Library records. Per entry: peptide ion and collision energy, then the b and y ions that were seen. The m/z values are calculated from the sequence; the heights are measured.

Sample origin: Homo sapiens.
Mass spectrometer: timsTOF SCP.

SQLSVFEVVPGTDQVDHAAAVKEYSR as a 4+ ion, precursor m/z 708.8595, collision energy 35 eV
216.098 <44%> <b2>
329.182 <44%> <b3>
416.214 <62%> <b4>
425.214 <51%> <y3>
462.251 <58%> <y8++>
497.769 <47%> <y9++>
515.282 <44%> <b5>
554.257 <37%> <y4>
566.299 <31%> <y10++>
623.812 <53%> <y11++>
662.351 <41%> <b6>
673.347 <41%> <y12++>
682.352 <69%> <y5>
737.376 <57%> <y13++>
781.420 <45%> <y6>
791.393 <95%> <b7>
794.889 <57%> <y14++>
845.413 <47%> <y15++>
852.457 <33%> <y7>
873.924 <47%> <y16++>
890.462 <38%> <b8>
919.950 <36%> <b17++>
922.450 <100%> <y17++>
923.495 <46%> <y8>
955.468 <13%> <b18++>
971.984 <40%> <y18++>
994.532 <66%> <y9>
1021.519 <38%> <y19++>
1086.040 <16%> <y20++>
1131.591 <14%> <y10>
1246.617 <12%> <y11>

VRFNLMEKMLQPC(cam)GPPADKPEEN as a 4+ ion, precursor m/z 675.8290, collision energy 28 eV
381.210 <52%> <b6++>
391.146 <29%> <y3>
403.245 <24%> <b3>
445.731 <24%> <b7++>
450.209 <56%> <y8++>
488.199 <56%> <y4>
498.735 <100%> <y9++>
509.779 <44%> <b8++>
517.288 <26%> <b4>
527.246 <27%> <y10++>
575.299 <39%> <b9++>
616.294 <28%> <y5>
630.372 <52%> <b5>
631.841 <52%> <b10++>
655.788 <38%> <y12++>
695.870 <89%> <b11++>
719.817 <6%> <y13++>
731.321 <32%> <y6>
744.397 <52%> <b12++>
761.413 <23%> <b6>
802.358 <32%> <y7>
824.412 <20%> <b13++>
852.923 <43%> <b14++>
890.455 <5%> <b7>
899.411 <81%> <y8>
970.448 <28%> <y17++>
996.463 <25%> <y9>
1018.550 <23%> <b8>
1053.485 <32%> <y10>

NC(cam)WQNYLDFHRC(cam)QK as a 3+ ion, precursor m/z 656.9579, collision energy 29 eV
275.081 <100%> <b2>
435.202 <17%> <y3>
438.219 <32%> <y6++>
461.160 <16%> <b3>
552.274 <42%> <y8++>
589.219 <52%> <b4>
591.303 <33%> <y4>
633.806 <40%> <y9++>
690.828 <48%> <y10++>
728.362 <17%> <y5>
754.857 <41%> <y11++>
847.896 <31%> <y12++>
875.430 <33%> <y6>
990.457 <26%> <y7>

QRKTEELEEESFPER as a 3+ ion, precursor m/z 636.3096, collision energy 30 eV
274.645 <23%> <y4++>
285.167 <57%> <b2>
304.162 <4%> <y2>
322.180 <24%> <b5++>
382.682 <20%> <y6++>
386.701 <46%> <b6++>
401.214 <100%> <y3>
413.262 <25%> <b3>
443.243 <88%> <b7++>
447.204 <30%> <y7++>
507.764 <34%> <b8++>
511.725 <25%> <y8++>
514.310 <24%> <b4>
548.283 <62%> <y4>
572.286 <56%> <b9++>
635.315 <66%> <y5>
636.807 <37%> <b10++>
643.352 <56%> <b5>
680.323 <25%> <b11++>
753.857 <20%> <b12++>
764.357 <57%> <y6>
772.395 <35%> <b6>
802.384 <17%> <b13++>
885.479 <26%> <b7>
893.400 <25%> <y7>
1014.521 <11%> <b8>
1022.443 <21%> <y8>
1135.527 <7%> <y9>
1264.569 <9%> <y10>

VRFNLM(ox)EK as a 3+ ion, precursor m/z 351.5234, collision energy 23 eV
256.177 <69%> <b2>
403.245 <100%> <b3>
423.191 <63%> <y3>
477.247 <96%> <y7++>
517.288 <81%> <b4>
536.275 <50%> <y4>
630.372 <52%> <b5>

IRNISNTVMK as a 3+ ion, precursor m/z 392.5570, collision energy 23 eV
270.192 <69%> <b2>
278.153 <29%> <y2>
292.679 <61%> <b5++>
377.222 <46%> <y3>
384.235 <79%> <b3>
478.269 <43%> <y4>
497.319 <28%> <b4>
531.790 <100%> <y9++>
584.351 <57%> <b5>
592.312 <88%> <y5>
679.344 <27%> <y6>
698.394 <21%> <b6>